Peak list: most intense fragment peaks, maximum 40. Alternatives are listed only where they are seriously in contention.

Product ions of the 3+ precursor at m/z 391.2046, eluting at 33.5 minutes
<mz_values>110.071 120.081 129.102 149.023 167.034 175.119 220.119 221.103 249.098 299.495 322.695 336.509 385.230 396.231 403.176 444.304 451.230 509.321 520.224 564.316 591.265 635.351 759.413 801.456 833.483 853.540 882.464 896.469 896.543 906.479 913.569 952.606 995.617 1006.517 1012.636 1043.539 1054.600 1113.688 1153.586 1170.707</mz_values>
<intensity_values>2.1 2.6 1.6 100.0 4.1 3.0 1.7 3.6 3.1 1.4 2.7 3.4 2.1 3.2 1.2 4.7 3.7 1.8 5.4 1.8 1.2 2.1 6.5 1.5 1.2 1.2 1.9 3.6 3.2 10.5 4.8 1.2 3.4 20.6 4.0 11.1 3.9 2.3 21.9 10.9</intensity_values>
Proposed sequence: QHDRALERF (confidence 0.99)
Elemental formula: C50H78N18O15; Calculated monoisotopic mass: 1170.5894 Da; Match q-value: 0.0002; Protein match: Protein pelota homolog (PELO, Q9BRX2); Residues: 177-185; Organism: Homo sapiens
Fragment annotation: 1006.517 [b8] | 1043.539 [y8] | 906.479 [y7] | 520.224 [b4-NH3] | 451.230 [y3] | 396.231 [y6++] | 249.098 [b2-NH3] | 120.081 [imm F] | 110.071 [imm H] | 635.351 [y5] | 564.316 [y4] | 591.265 [b5-NH3]

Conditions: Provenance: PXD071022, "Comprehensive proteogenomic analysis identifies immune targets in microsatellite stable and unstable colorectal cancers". Sample from Homo sapiens. The sample: material: primary tumor tissue (colon); clinical group: colorectal adenocarcinoma; extract: HLA class I peptides (W6/32 immunoprecipitation). Enzyme field: none; sample not digested. Note that the instrument was Orbitrap Ascend.